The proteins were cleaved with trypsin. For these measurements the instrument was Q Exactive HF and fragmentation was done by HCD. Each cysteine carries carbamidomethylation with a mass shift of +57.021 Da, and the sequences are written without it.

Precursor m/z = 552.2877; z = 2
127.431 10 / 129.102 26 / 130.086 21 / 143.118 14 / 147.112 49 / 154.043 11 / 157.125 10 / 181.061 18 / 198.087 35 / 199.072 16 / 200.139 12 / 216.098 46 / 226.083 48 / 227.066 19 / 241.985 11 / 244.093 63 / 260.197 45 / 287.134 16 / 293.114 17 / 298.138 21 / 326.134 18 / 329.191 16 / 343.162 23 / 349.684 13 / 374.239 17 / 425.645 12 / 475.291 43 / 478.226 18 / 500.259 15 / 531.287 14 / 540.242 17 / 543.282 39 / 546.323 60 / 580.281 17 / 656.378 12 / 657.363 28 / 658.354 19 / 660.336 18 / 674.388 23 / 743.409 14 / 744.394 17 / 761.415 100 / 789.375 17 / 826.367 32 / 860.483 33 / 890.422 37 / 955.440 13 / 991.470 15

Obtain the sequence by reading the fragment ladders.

Neutral precursor mass: 1102.561 Da, from m/z 552.2877 at charge 2+.

y series (read from the C-terminus; start 19.018, water plus a proton):
y1 147.112: +128.094 = K
y2 260.197: +113.085 = L/I
y3 374.239: +114.042 = N
y4 475.291: +101.052 = T
y5 546.323: +71.032 = A
y6 674.388: +128.065 = Q
y7 761.415: +87.027 = S
y8 860.483: +99.068 = V
Spacing between the final y ion and MH+: 243.09 = possibly D + Q, or E + N, or G + W

Beginning at a proton (1.007), read the b ions from the N-terminus:
b2 244.093: +243.086 = possibly D + Q, or E + N, or G + W
b3 343.162: +99.069 = V

Putting the steps together: [243.086]VSQATNLK. This is not a full sequence. Each L may be isoleucine.

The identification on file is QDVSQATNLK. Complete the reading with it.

QD weighs 243.086, for the gap of 243.086.
Calculated mass 1102.562 Da; observed 1102.561 Da.

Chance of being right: 99%
Annotated peaks:
* 147.112 = y1
* 260.197 = y2
* 374.239 = y3
* 475.291 = y4
* 546.323 = y5
* 674.388 = y6
* 761.415 = y7
* 860.483 = y8
* 244.093 = b2
* 343.162 = b3
* 129.102 = y1-H2O
* 130.086 = y1-NH3
* 656.378 = y6-H2O
* 657.363 = y6-NH3
* 743.409 = y7-H2O
* 744.394 = y7-NH3
* 226.083 = b2-H2O
* 227.066 = b2-NH3
* 326.134 = b3-NH3
* 540.242 = b5-H2O
* 826.367 = b8-H2O
* 216.098 = a2
* 543.282 = parent-H2O++
* 287.134 = int SQA